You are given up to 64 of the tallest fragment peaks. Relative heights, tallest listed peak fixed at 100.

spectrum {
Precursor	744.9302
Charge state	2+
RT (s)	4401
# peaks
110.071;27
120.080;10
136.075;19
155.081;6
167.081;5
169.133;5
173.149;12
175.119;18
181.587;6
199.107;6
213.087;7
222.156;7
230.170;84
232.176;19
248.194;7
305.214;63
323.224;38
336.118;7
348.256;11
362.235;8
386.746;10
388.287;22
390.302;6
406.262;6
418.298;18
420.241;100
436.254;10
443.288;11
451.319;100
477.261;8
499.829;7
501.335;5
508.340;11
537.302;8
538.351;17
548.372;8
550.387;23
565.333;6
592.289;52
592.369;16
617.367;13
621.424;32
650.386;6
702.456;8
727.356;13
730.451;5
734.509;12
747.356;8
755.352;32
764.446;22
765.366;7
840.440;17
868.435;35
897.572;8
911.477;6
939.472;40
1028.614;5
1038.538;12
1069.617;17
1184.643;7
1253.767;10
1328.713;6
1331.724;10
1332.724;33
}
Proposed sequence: [TMTpro]-N[Deamidated]GDYIAVK[TMTpro] - high
Modified residues: a TMTpro tag on the N-terminus, deamidation on N1 and a TMTpro tag on K8
Monoisotopic mass: 1487.8481 Da
Intensity explained: 51%
Bond coverage: 7 of 7
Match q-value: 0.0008
Residues whose order the peaks leave open: none
Assigned peaks: 136.075 immonium Y, 305.214 whole tag, 336.118 int GDY, 420.241 b1, 451.319 y1, 477.261 b2, 550.387 y2, 592.289 b3, 621.424 y3, 727.356 a4, 734.509 y4, 755.352 b4, 840.440 a5, 868.435 b5, 897.572 y5, 911.477 a6, 939.472 b6, 1038.538 b7, 1069.617 y7

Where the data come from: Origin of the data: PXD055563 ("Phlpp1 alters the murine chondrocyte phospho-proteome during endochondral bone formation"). This sample is of Mus musculus origin. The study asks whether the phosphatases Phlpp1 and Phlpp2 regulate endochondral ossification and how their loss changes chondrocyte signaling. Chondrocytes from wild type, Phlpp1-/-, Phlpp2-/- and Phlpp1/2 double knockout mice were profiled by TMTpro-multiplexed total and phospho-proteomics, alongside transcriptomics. Recorded for this sample: material: chondrocytes; extract: total protein (unenriched); fraction: 12. The enzyme used for digestion was trypsin. Instrument of acquisition: Orbitrap Fusion Lumos.